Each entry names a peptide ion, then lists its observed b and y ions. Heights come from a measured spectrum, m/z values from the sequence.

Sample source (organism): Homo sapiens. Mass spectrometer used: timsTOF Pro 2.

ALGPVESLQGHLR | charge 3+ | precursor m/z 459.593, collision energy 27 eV
```
picco 288.203: 406 <y2>
picco 425.262: 317 <y3>
picco 470.254: 339 <y8 2+>
picco 482.283: 939 <y4>
picco 519.788: 450 <y9 2+>
picco 568.315: 344 <y10 2+>
picco 596.825: 594 <y11 2+>
picco 610.342: 767 <y5>
picco 653.367: 239 <y12 2+>
picco 654.346: 311 <b7>
picco 723.426: 444 <y6>
picco 810.458: 1000 <y7>
picco 939.501: 767 <y8>
picco 1038.569: 272 <y9>
```

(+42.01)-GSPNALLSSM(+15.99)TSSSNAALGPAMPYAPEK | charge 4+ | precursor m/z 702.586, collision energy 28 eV
```
picco 587.302: 391 <y11 2+>
picco 704.361: 1000 <y6>
picco 896.433: 632 <y18 2+>
picco 1117.519: 483 <b11>
picco 1262.607: 839 <y25 2+>
```

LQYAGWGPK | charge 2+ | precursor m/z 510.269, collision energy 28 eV
```
picco 242.150: 151 <b2>
picco 301.187: 315 <y3>
picco 476.250: 251 <b4>
picco 487.266: 90 <y4>
picco 544.288: 125 <y5>
picco 615.325: 100 <y6>
picco 778.388: 1000 <y7>
picco 906.447: 211 <y8>
```